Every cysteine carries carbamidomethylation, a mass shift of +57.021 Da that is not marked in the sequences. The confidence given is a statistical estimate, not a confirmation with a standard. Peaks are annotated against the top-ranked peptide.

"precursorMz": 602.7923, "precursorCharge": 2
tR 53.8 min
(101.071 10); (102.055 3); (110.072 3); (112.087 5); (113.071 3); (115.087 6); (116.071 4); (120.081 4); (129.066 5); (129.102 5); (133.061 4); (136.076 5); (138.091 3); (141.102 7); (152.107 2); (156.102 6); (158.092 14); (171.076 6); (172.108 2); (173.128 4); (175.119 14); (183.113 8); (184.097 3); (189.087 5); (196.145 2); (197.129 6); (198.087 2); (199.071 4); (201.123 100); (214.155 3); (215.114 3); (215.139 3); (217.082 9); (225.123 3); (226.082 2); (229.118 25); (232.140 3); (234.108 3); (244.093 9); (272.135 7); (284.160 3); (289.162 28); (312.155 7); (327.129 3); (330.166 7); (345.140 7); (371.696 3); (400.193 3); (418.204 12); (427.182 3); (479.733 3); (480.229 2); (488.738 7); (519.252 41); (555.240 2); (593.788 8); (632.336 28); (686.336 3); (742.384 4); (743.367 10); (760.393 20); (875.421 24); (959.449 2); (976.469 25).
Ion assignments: 101.071 (Imm-Q); 102.055 (Imm-E); 112.087 (Imm-R-17); 158.092 (y1-17); 175.119 (y1); 189.087 (int(TD-28)); 197.129 (int(LT-18)); 199.071 (int(TD-18)); 201.123 (a2); 215.114 (y2-17); 215.139 (int(LT)); 217.082 (int(TD)); 229.118 (b2); 232.140 (y2); 244.093 (int(DQ)); 272.135 (y3-17); 289.162 (y3); 312.155 (b3-18); 327.129 (int(TDQ-18)); 330.166 (b3); 345.140 (int(TDQ)); 371.696 (y7-18(2+)); 400.193 (y4-18); 418.204 (y4); 427.182 (b4-18); 479.733 (y9-18(2+)); 480.229 (y9-17(2+)); 488.738 (y9(2+)); 519.252 (y5); 555.240 (b5-18); 593.788 (precursor-18(2+)); 632.336 (y6); 686.336 (b6); 742.384 (y7-18); 743.367 (y7-17); 760.393 (y7); 875.421 (y8); 959.449 (y9-17); 976.469 (y9)
Top hit: DLTDQLTEGGR (firm)
Mods: none; Formula: C48H81N15O21; Intensity explained: 83%; Backbone bonds with an ion: 9 of 10; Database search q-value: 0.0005; Order not fixed by the main ion series: D1-L2

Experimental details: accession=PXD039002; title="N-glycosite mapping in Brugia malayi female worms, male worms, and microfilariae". The sample is from Brugia malayi. The sample: material: microfilariae; time: microfilariae; treatment: PNGase F deglycosylation in 18O water; extract: total tryptic peptides (no enrichment). Proteins were cut into peptides with trypsin. Which instrument and fragmentation? Q Exactive and HCD.